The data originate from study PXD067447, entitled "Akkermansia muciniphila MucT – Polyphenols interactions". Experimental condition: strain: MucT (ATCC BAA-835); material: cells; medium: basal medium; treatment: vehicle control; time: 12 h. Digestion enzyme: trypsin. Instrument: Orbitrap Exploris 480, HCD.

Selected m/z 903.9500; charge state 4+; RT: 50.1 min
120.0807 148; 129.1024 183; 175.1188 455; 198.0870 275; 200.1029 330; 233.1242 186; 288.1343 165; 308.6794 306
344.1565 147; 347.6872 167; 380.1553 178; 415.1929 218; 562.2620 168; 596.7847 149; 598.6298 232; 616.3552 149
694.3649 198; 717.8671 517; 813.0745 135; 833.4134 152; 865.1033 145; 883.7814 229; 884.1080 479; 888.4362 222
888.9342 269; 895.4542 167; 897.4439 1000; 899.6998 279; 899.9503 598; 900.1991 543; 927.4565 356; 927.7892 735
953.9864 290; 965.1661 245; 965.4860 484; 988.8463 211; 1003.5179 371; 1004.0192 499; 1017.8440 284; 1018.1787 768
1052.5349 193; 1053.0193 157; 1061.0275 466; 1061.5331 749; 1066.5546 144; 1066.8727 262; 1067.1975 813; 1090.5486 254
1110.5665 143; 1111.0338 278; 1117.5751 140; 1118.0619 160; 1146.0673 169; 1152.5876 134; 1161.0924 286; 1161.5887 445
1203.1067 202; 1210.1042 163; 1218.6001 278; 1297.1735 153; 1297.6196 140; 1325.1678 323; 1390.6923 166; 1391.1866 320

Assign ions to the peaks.
imm F 120.0807, y1+ 175.1188, b3-H2O+ 198.0870, int(AQ) 200.1029, b4+ 344.1565, y5++ 347.6872, b5+ 415.1929, b6+ 562.2620, y15+++ 598.6298, y5+ 694.3649, y12++ 717.8671, b9+ 833.4134, y24+++ 883.7814, y24+++ M+1 884.1080, y7-H2O+ 888.4362, y15-NH3++ 888.9342, y15++ 897.4439, parent-NH3++++ 899.6998, parent-NH3++++ M+1 899.9503, parent-NH3++++ M+2 900.1991, y25+++ 927.4565, y25+++ M+1 927.7892, y16++ 953.9864, y26+++ 965.1661, y27+++ 988.8463, y17++ 1003.5179, y17++ M+1 1004.0192, y28+++ 1017.8440, y28+++ M+1 1018.1787, y18-NH3++ 1052.5349, y18++ 1061.0275, y18++ M+1 1061.5331, y29+++ 1066.8727, y30+++ 1090.5486, y19++ 1117.5751, y20-NH3++ 1152.5876, y20++ 1161.0924, y20++ M+1 1161.5887, y21-NH3++ 1210.1042, y21++ 1218.6001, y24++ 1325.1678, y25++ 1390.6923, y25++ M+1 1391.1866

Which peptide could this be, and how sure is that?
GSAQAFSAIMGGVDSIDVLPFDAAVRMPDEFSRR
Match confidence: secure